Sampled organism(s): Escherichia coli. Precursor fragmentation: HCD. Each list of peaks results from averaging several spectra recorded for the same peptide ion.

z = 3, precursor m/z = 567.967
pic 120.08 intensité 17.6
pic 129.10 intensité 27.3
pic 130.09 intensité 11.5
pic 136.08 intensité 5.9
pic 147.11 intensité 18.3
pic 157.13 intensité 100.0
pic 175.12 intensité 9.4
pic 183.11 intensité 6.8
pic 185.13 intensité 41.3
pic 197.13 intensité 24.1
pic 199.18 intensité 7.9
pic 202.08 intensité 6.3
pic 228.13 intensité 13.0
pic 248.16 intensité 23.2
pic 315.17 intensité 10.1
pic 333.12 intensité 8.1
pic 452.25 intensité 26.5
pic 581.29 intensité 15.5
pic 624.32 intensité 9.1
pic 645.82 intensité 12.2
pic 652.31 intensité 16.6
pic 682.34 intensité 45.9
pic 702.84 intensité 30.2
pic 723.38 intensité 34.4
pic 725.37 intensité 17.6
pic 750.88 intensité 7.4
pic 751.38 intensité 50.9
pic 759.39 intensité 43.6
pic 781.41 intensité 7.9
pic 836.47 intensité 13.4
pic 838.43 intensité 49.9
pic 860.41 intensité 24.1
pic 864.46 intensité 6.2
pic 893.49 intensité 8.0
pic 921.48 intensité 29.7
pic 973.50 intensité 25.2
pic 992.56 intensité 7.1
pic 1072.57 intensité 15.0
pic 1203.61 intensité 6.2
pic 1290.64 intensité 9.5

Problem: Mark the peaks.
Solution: y1+ +K (147.11), y2+ +T (248.16), y4+ +GF (452.25), y8+ (860.41), y9+ +I (973.50), y10+ +V (1072.57), y11+ +M (1203.61), y12+ +S (1290.64), y12++ (645.82), y13++ +N (702.84), y14++ +L (759.39), b2+ +AL (185.13), y1-H2O+ (129.10), y1-NH3+ (130.09), y14-NH3++ (750.88), a2+ (157.13), int(NS) (202.08), int(LN) (228.13), int(LNS) (315.17), int(NSM) (333.12), imm F (120.08)

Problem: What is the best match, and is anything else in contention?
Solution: ALLNSMVIGVTEGFTK + a sodium ion in place of a proton (+21.982 Da) (site open)
How sure: very high
Runners-up: none found

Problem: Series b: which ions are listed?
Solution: b2.